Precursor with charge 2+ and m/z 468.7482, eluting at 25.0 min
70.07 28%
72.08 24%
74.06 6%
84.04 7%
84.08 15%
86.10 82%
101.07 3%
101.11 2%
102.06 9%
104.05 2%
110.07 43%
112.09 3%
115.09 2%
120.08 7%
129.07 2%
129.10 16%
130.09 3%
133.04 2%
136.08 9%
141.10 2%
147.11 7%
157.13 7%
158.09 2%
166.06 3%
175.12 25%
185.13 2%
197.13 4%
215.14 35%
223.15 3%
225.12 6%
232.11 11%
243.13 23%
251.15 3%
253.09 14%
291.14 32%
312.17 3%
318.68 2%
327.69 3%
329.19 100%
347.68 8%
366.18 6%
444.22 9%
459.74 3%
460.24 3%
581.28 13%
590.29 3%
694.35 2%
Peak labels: y3 = 329.19, imm. L/I = 86.10, imm. H = 110.07, a2 = 215.14, y5^2+ = 291.14, imm. P = 70.07, y1 = 175.12, b2 = 243.13, int(HD) = 253.09, y5 = 581.28, a1 = 102.06, y4 = 444.22, y6^2+ = 347.68, imm. E-18 = 84.04, int(IHD) = 366.18, b2-18 = 225.12, int(IH-28) = 223.15, b5-18 = 590.29, y3-17 = 312.17, imm. R-17 = 112.09, int(IH) = 251.15, precursor-18^2+ = 459.74, y1-17 = 158.09
Possible identities: {"ELIHDPGR": "almost certain, 99%"}
Elemental formula: C40H65N13O13
Matched intensity: 77%
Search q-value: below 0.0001
From protein: Ribosomal protein L2 C-terminal domain-containing protein (PANT1444_LOCUS7450, A0A7S0EFU0)
Protein positions: 54-61
Observed mass: 935.482 Da

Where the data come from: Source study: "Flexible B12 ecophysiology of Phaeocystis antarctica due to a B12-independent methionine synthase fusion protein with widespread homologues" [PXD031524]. Sample: Phaeocystis antarctica. Cleaved with trypsin. Instrument of acquisition: Q Exactive.